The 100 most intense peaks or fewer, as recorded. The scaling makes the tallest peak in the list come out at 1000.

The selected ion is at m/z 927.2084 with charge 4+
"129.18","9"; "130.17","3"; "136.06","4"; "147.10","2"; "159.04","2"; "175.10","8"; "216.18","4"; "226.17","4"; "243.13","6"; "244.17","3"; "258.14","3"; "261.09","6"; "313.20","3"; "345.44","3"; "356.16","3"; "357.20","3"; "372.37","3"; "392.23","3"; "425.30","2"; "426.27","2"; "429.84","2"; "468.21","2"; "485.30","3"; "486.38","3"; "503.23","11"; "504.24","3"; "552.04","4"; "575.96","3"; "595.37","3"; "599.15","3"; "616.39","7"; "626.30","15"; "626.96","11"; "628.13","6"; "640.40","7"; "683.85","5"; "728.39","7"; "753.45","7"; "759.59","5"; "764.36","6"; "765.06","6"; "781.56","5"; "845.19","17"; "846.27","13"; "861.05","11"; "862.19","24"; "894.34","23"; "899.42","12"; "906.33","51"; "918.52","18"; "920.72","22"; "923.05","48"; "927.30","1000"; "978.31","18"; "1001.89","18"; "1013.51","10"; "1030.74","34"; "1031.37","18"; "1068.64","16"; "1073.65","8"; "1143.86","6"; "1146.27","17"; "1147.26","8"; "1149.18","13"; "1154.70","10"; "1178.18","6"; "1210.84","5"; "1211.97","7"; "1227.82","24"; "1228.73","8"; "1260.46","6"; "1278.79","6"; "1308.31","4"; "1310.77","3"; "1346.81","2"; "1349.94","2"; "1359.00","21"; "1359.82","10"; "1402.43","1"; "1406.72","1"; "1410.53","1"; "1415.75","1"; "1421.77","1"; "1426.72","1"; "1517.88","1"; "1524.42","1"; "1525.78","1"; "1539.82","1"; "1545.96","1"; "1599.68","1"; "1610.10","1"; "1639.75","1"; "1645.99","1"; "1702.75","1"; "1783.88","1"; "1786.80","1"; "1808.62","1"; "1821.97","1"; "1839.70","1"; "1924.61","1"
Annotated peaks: y1 +R 175.10, y5 640.40, y6 +L 753.45, y8 +ME 1013.51, y9^2 +H 575.96, y10^2 +T 626.30, y11^2 +D 683.85, y19^2 1146.27, y19^3 764.36, y24^2 1359.00, y24^3 906.33, y26^3 +SK 978.31, y27^3 +A 1001.89, y28^3 +S 1030.74, y31^3 +NQL 1149.18, b2 +ME 261.09, b5 +NQL 616.39, b23^2 1227.82, b25^2 +TH 1346.81, b3-18 357.20, b5-17 599.15
Top hit: MENQLSASKPTGGLPETAREQLDTHMELHSQLR via the M+1 peak, likely; alternatively MENQ(deam)LSASKPTGGLPETAREQLDTHMELHSQLR, unlikely; alternatively MENQLSASKPTGGLPETAREQ(deam)LDTHMELHSQLR, unlikely
Source protein: Microtubule-actin cross-linking factor 1, isoforms 6/7 (Macf1, Q69ZZ9)
Taxon: Mus musculus
Measured neutral mass: 3704.804 Da (M+1 peak)

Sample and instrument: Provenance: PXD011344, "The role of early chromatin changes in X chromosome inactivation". Sample: Mus musculus. Sample conditions: strain: TX1072 female embryonic stem cell line or derived clone; material: embryonic stem cell nuclear extract; extract: anti-FLAG immunoprecipitation, on-bead digest. Digestion enzyme: trypsin. Mass spectrometer Orbitrap Fusion, fragmentation HCD. Fragment tolerance: 0.5 m/z.